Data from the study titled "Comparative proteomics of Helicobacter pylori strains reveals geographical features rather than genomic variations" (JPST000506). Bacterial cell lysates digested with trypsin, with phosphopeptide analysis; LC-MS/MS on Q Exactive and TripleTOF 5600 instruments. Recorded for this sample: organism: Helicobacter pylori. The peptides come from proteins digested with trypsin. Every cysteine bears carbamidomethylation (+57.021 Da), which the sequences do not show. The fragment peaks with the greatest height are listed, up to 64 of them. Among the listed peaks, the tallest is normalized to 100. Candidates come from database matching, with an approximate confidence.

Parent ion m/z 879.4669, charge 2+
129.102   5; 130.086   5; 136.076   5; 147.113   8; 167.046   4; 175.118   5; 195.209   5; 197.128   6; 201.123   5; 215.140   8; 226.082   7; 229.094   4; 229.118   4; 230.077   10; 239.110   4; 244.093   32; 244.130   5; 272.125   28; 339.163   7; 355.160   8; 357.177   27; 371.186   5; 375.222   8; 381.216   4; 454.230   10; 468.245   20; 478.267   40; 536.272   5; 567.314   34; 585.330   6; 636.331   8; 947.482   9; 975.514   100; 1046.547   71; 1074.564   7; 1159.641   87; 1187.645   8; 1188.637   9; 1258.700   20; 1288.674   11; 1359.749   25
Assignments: y1 147.113; y3 375.222; y11 1288.674; b2 244.093; b3 357.177; y1-H2O 129.102; y1-NH3 130.086; y2-H2O 244.130; y11-NH3 2+ 636.331; b2-H2O 226.082; b3-H2O 339.163
Peptide call: QDLLTLQNSLQELDK
Probability correct: 90%
Modified residues: none | Elemental formula: C75H128N20O28 | Monoisotopic mass: 1756.9207 Da | Precursor mass error: -0.8 ppm | Explained intensity: 18% | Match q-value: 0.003 | Precursor neutral mass: 1756.919 Da | Order not shown by the fragments: Q1-D2, T5-E12, L13-D14